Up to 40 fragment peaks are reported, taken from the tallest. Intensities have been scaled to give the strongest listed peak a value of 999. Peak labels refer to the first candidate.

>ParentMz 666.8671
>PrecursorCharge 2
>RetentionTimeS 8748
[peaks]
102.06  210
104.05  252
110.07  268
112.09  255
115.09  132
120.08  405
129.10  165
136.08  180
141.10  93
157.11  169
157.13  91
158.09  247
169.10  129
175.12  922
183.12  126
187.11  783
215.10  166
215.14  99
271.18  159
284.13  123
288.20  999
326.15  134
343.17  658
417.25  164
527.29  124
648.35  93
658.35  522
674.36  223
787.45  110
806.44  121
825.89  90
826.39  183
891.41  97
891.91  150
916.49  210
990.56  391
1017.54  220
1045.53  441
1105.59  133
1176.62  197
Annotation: 175.12 = y1 +R, 288.20 = y2 +L, 417.25 = y3 +E, 806.44 = y6 +FIE, 990.56 = y8 +AI, 1105.59 = y9 +D, 1176.62 = y10 +A, 343.17 = b3 +RAD, 527.29 = b5 +AI, 674.36 = b6 +F, 787.45 = b7 +I, 916.49 = b8 +E, 1045.53 = b9 +E, 157.11 = y1-H2O, 158.09 = y1-NH3, 271.18 = y2-NH3, 326.15 = b3-NH3, 1017.54 = a9, 658.35 = p-NH3++, 102.06 = immonium E, 112.09 = immonium R-NH3, 120.08 = immonium F
Putative peptide: RADAIFIEELR
Confidence: 99%
Modifications: none
Formula: C59H97N17O18
Calculated monoisotopic mass: 1331.7197 Da
Precursor mass error: -0.1 ppm
Organism: Bordetella bronchiseptica
Observed mass: 1331.720 Da
Order not fixed by the main ion series: A4-I5

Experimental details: Organism(s): Bordetella bronchiseptica. Digested with trypsin. Acquisition was done on Q Exactive.